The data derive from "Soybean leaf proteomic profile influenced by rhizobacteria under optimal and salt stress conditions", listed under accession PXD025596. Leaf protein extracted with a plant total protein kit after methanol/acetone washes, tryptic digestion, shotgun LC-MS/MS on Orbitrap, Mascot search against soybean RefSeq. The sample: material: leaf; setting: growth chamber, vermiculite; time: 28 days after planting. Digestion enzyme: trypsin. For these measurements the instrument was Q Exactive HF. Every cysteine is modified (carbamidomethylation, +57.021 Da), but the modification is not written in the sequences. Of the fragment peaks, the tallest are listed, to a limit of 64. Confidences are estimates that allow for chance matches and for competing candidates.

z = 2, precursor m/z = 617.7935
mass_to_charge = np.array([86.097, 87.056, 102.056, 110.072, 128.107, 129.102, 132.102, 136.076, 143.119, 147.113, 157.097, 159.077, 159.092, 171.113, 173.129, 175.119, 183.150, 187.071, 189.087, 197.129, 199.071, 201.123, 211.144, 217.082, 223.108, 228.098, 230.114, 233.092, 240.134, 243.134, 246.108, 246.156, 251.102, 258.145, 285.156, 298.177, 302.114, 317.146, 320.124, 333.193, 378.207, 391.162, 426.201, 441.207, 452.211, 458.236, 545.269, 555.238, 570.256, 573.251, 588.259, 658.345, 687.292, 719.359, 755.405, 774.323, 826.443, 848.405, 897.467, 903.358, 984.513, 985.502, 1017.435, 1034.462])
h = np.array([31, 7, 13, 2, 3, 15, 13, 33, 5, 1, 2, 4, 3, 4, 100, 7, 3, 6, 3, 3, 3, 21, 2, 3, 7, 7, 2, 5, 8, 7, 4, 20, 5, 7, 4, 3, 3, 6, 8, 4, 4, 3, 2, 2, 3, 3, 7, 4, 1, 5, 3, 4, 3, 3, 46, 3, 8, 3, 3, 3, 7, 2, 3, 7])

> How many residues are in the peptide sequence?
11 residues.

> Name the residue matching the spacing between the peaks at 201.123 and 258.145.
A residue mass of 57.021, that of glycine (G), matches the observed gap of 57.022.

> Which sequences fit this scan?
SLGEEKENSEL, probability 99%

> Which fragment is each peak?
132.10,y1
719.36,y6
848.41,y7
1034.46,y9
201.12,b2
258.15,b3
243.13,y2-H2O
573.25,y5-H2O
1017.44,y9-NH3
240.13,b3-H2O
173.13,a2
143.12,int LG-CO
159.08,int GE-CO
171.11,int LG
187.07,int GE
189.09,int SE-CO
199.07,int SE-H2O
217.08,int SE
86.10,Imm-L/I
87.06,Imm-N
102.06,Imm-E
Probable co-eluting peptide: YSSAAPLSPDAR, charge 2, m/z 617.81; its peaks: y1 175.12, y2 246.16, b2 251.10, y4 458.24, y5 545.27, y7 755.41, y8 826.44, y10 984.51